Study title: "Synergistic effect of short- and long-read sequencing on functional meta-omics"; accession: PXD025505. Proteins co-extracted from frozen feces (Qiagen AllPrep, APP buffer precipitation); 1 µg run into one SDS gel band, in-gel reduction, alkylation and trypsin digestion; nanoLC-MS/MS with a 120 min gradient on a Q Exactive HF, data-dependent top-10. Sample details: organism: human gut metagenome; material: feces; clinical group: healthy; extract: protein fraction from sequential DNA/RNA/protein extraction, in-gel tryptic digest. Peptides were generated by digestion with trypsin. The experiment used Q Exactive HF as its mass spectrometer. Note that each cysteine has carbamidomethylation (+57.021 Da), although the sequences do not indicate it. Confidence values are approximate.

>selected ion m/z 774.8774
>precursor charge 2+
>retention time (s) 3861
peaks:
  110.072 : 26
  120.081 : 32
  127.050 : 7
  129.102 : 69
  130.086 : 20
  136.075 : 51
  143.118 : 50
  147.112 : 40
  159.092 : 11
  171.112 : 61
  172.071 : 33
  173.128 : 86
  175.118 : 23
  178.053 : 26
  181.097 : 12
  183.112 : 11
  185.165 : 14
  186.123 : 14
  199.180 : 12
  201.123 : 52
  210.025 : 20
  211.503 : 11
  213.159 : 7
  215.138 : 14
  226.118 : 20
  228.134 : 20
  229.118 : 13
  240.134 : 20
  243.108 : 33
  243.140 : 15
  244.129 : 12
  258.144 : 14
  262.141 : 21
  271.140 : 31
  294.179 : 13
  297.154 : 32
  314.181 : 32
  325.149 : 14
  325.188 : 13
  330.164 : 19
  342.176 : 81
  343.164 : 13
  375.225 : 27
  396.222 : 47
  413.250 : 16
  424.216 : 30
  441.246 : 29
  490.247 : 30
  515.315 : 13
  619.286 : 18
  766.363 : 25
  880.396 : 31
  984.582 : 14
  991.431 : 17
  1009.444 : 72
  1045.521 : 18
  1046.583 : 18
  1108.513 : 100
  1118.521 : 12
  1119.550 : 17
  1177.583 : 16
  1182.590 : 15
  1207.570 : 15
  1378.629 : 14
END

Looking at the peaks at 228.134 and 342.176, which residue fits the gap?
Observed difference: 114.042. Matching residue: asparagine (N). Residue mass: 114.043.

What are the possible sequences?
1. VAGNVVENFEDIDK: 99%

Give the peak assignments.
y9	1108.51
b4	342.18
y8	1009.44
y1-H2O	129.10
b2	171.11
internal VE-CO	201.12
a2	143.12
y1	147.11
internal AGN	243.11
internal GN	172.07
F immonium	120.08
a4	314.18
internal GNV	271.14
y7	880.40
y4	490.25
b5-NH3	424.22
b5	441.25
y3	375.23
y6	766.36
y2	262.14
y1-NH3	130.09
b3	228.13
y5	619.29
y8-H2O	991.43
a5	413.25
y10	1207.57
b4-NH3	325.15
y12	1378.63
internal VE	229.12
y2-H2O	244.13

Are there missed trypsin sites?
It has none.

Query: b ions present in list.
b2, b3, b4 and b5.

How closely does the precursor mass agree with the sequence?
-4.2 ppm, based on a calculated m/z of 774.8807.